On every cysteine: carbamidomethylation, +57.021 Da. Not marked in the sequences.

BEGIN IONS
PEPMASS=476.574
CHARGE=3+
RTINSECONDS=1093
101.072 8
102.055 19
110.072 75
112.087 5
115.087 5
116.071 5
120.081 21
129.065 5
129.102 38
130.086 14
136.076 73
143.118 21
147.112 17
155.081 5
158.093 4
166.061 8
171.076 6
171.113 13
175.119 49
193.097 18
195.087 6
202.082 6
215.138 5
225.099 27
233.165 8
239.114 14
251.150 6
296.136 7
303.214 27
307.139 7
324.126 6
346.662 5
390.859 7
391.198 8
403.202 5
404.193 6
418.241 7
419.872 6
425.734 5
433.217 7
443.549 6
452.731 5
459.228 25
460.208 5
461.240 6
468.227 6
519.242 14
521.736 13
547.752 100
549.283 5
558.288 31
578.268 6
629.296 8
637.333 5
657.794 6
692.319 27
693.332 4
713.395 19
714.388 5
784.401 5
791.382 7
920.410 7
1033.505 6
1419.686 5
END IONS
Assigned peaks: 102.06: immonium E | 110.07: immonium H | 112.09: immonium R-NH3 | 143.12: a2 | 158.09: y1-NH3 | 171.11: b2 | 175.12: y1 | 296.14: int. ASH | 303.21: y2 | 346.66: y5²⁺ | 390.86: y9³⁺ | 418.24: y3 | 419.87: y10³⁺ | 443.55: y11³⁺ | 578.27: y4 | 629.30: y10²⁺ | 637.33: b6 | 692.32: y5 | 791.38: y6 | 920.41: y7 | 1033.51: y8
Interpretation: VASHLEVNCDKR, probability 99%
Modifications: only the fixed ones
Molecular formula: C58H98N20O20S
Share of listed intensity explained: 35%
Backbone bonds with an ion: 11 of 11
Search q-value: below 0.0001
From protein: Platelet glycoprotein Ib alpha chain (GP1BA, P07359)
Species: Homo sapiens
Observed mass: 1426.700 Da

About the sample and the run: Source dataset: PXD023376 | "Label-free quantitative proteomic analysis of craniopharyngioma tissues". The material is from Homo sapiens. Conditions of this sample: material: tumor tissue; clinical group: adamantinomatous craniopharyngioma. Digestion enzyme: trypsin. Precursors were fragmented using HCD; instrument: Q Exactive Plus.